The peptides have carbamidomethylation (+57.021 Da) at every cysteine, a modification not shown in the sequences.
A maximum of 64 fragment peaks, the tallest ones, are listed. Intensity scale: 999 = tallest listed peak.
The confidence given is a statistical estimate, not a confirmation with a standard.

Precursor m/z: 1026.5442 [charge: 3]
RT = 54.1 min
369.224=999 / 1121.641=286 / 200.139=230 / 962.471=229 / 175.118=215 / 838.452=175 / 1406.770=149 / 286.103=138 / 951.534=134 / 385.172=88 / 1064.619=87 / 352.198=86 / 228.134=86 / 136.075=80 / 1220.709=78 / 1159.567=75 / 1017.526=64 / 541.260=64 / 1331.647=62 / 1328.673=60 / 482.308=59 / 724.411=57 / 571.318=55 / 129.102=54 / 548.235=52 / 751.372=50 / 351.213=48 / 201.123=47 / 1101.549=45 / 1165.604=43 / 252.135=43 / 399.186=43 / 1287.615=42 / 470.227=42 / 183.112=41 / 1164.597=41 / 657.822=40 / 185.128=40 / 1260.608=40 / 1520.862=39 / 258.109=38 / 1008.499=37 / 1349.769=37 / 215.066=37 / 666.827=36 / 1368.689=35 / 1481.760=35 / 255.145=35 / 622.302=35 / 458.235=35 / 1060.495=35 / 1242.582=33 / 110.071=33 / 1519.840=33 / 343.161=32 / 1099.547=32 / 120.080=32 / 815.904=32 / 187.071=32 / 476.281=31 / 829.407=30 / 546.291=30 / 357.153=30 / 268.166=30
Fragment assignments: y1 = 175.12 | y3 = 369.22 | y4 = 482.31 | y6 = 724.41 | y7 = 838.45 | y8 = 951.53 | y9 = 1064.62 | y10 = 1121.64 | y11 = 1220.71 | y13 = 1406.77 | b2 = 228.13 | b12 = 1287.62 | y2-NH3 = 255.15 | y3-H2O = 351.21 | y3-NH3 = 352.20 | a2 = 200.14 | internal VT-H2O = 183.11 | internal AL = 185.13 | internal GE = 187.07 | internal VT = 201.12 | internal AEAA = 343.16 | internal NNQ = 357.15 | internal PTAE = 399.19 | internal PTAEA = 470.23 | internal PTAEAA = 541.26 | imm(F) = 120.08
Peptide matches:
1. NIPTAEAAKDFEVTALGEVGLLNNQIPPR (almost certain)
Elemental formula: C136H221N37O44
Precursor mass error: -2.8 ppm
Share of listed intensity explained: 62%
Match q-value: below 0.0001
Order taken from the database: N1-I2, P3-E12, V13-L16, G17-E18, N24-Q25

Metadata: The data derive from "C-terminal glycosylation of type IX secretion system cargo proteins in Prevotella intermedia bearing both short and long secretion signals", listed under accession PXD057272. The sample was taken from Prevotella intermedia ATCC 25611 = DSM 20706. The sample: strain: ATCC 25611; medium: brain-heart infusion and tryptic soy broth with hemin, vitamin K and cysteine; time: 24 h growth. For digestion, trypsin was used. Spectra were acquired on Orbitrap Fusion Lumos.